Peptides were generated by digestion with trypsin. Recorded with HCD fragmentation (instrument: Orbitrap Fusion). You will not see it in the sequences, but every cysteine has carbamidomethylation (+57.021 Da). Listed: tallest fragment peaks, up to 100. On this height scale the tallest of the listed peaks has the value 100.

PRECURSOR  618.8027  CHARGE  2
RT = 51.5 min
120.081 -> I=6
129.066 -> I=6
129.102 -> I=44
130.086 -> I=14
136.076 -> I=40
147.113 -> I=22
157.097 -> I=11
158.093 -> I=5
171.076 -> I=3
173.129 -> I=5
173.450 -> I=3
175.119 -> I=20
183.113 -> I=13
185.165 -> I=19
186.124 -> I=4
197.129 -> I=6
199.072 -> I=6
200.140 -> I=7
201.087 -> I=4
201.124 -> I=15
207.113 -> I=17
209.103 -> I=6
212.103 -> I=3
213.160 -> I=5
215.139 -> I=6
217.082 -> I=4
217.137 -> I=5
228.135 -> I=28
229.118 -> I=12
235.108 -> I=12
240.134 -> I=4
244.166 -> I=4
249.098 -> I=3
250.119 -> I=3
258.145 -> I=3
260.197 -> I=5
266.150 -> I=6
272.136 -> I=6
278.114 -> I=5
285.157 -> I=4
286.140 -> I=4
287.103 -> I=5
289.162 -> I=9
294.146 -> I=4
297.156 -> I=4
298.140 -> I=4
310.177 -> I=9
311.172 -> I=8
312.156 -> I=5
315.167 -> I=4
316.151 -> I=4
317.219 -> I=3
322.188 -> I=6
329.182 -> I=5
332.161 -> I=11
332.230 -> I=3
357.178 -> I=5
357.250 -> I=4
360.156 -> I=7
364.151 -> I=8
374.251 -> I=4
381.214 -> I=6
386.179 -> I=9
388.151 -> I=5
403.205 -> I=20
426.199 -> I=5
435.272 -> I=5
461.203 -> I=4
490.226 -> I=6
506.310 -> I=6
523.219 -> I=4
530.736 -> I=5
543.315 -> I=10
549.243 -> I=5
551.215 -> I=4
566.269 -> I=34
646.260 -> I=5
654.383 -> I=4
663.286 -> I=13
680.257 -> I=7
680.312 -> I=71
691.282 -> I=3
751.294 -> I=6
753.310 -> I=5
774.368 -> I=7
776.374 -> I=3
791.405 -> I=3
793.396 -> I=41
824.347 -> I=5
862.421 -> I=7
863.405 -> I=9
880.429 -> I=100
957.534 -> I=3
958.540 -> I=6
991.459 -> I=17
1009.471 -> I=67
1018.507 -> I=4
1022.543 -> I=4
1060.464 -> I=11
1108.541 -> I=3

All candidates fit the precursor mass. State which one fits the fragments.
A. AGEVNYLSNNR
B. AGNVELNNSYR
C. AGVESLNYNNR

C, sequence AGVESLNYNNR. b and y ions matched: 7 for A, 3 for B and 12 for C.

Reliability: 0.99
Peak annotations:
b2	129.066
GV-28 internal	129.102
imm Y	136.076
GV internal	157.097
y1-17	158.093
SL-28 internal	173.129
y1	175.119
SL-18 internal	183.113
ES-18 internal	199.072
a3	200.140
SL internal	201.124
ES internal	217.082
b3	228.135
VE internal	229.118
NY-28 internal	250.119
y2-17	272.136
NY internal	278.114
GVE internal	286.140
y2	289.162
SLN-18 internal	297.156
VES-18 internal	298.140
SLN internal	315.167
VES internal	316.151
a4	329.182
b4	357.178
y3-17	386.179
y3	403.205
b5-18	426.199
y4-17	549.243
y4	566.269
y5-17	663.286
y5	680.312
y6-17	776.374
y6	793.396
y7-18	862.421
y7-17	863.405
y7	880.429
y8-18	991.459
y8	1009.471
y9	1108.541